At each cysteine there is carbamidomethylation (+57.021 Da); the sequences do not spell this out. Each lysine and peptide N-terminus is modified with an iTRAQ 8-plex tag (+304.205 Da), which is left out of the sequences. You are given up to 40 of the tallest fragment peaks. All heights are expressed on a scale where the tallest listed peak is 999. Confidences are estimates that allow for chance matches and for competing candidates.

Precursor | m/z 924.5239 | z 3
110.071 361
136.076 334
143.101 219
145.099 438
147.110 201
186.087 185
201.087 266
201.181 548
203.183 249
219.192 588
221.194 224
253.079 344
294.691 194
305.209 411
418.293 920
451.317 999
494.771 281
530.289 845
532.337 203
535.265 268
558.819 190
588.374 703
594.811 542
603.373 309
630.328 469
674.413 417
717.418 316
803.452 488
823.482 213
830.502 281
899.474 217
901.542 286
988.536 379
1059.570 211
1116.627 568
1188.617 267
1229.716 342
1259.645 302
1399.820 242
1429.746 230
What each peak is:
imm. H 110.07
int(NA) 186.09
int(AE) 201.09
y2(2+) 294.69
b1 418.29
y1 451.32
b2 532.34
y7(2+) 558.82
y2 588.37
b3 603.37
b4 674.41
y3 717.42
b5 803.45
y4 830.50
y5 901.54
b7 988.54
b8 1059.57
y7 1116.63
b9 1188.62
y8 1229.72
b10 1259.65
y10 1399.82
b12 1429.75
Rank 1: INAAEGQAQ[Deamidated]ALGIISQALEHK (confidence 99%)
Modifications: deamidation on Q9; Error: +2.2 ppm; Cleavages seen: 18 of 20; Source protein: Band 7 domain-containing protein (C7M84_011283, A0A423T1S0); Observed mass: 2770.550 Da; Stretches of unproven order: G6-Q7, S15-Q16

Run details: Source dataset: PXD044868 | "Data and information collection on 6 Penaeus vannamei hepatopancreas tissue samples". The sample material stems from Penaeus vannamei. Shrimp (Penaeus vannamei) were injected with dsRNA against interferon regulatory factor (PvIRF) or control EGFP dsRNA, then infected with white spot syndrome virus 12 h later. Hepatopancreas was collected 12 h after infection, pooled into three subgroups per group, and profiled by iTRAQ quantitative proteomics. Conditions of this sample: material: hepatopancreas; treatment: white spot syndrome virus infection; time: 12 h post infection. The peptides come from proteins digested with trypsin. The data come from Q Exactive HF.